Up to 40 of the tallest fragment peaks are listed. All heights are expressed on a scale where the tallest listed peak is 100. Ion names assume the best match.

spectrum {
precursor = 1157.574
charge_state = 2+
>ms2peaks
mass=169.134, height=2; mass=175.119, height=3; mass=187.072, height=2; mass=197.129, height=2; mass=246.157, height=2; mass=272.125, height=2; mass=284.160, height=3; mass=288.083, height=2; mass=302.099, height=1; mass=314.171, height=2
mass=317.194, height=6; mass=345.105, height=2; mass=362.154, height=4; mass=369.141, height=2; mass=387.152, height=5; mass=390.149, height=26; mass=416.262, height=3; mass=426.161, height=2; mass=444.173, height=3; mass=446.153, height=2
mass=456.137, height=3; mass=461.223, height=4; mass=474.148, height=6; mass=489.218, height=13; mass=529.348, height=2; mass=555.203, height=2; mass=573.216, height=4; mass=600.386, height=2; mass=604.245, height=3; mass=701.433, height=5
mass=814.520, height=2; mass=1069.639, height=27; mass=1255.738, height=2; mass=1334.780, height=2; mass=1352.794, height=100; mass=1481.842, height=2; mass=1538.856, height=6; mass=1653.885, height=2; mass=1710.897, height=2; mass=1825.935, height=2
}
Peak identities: 175.119 y(1) | 246.157 y(2) | 317.194 y(3) | 416.262 y(4) | 529.348 y(5) | 600.386 y(6) | 701.433 y(7) | 814.520 y(8) | 1069.639 y(11) | 1255.738 y(13) | 1352.794 y(14) | 1481.842 y(15) | 1538.856 y(16) | 1653.885 y(17) | 1710.897 y(18) | 1825.935 y(19) | 390.149 b(3) | 489.218 b(4) | 604.245 b(5) | 1334.780 y(14)-H2O | 362.154 a(3) | 461.223 a(4) | 169.134 internal PV-CO | 187.072 internal GE | 197.129 internal PV | 272.125 internal VDG | 284.160 internal PVS | 288.083 internal DGD | 302.099 internal DGE | 314.171 internal VVD | 345.105 internal DGDG | 387.152 internal VDGD
Call: C[Pyro-carbamidomethyl]FVVDGDGEPVSPSAITALVAAR
Estimated probability: 70%
Also possible: -
Precursor neutral mass: 2313.133 Da

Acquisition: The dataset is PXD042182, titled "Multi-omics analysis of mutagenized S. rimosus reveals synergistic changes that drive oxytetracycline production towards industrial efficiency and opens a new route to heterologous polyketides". Source organism: Streptomyces rimosus subsp. rimosus. Conditions of this sample: material: cells. Proteins were digested with trypsin. Instrument = Q Exactive HF. Note that fragments of known charge are reported as if singly charged.